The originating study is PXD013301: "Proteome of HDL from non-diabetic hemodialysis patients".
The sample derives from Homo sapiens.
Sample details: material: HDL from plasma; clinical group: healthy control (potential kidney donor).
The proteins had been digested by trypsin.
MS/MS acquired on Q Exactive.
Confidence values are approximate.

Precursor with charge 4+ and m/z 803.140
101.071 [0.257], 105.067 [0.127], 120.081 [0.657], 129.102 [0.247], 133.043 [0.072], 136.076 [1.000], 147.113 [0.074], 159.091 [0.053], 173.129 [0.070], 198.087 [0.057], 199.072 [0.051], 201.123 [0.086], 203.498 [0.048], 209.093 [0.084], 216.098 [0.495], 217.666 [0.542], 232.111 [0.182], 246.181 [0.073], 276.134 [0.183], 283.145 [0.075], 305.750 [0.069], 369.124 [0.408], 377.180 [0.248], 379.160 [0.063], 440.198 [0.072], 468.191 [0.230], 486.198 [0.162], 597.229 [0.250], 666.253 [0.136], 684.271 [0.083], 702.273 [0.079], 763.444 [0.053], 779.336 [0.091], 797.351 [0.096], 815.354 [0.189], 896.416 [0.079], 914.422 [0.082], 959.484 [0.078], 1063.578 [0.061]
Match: EPC(+57.02)VESLVSQYFQTVTDYGKDLM(+15.99)EKVK (very likely)
Molecular formula: C141H221N33O48S2; Explained intensity: 79%; Protein match: Apolipoprotein A-II (APOA2, P02652); Taxon: Homo sapiens; Order taken from the database: E1-V4, E5-S6, S9-Y11, F12-Y18, G19-D21, L22-K25
Matched peaks: Q immonium at 101.071, F immonium at 120.081, y1-H2O at 129.102, C(cam) immonium at 133.043, Y immonium at 136.076, y1 at 147.113, internal SL-CO at 173.129, internal SQ-H2O at 198.087, internal SL at 201.123, b2-H2O at 209.093, internal SQ at 216.098, y2 at 246.181, internal FQ at 276.134, b3-H2O at 369.124, internal FQT at 377.180, internal SQY at 379.160, b4-H2O at 468.191, b4 at 486.198, b5-H2O at 597.229, b6-H2O at 684.271, b6 at 702.273, y6 at 763.444, b7-H2O at 797.351, b7 at 815.354, b8-H2O at 896.416, b8 at 914.422, y16^2+ at 959.484, y9 at 1063.578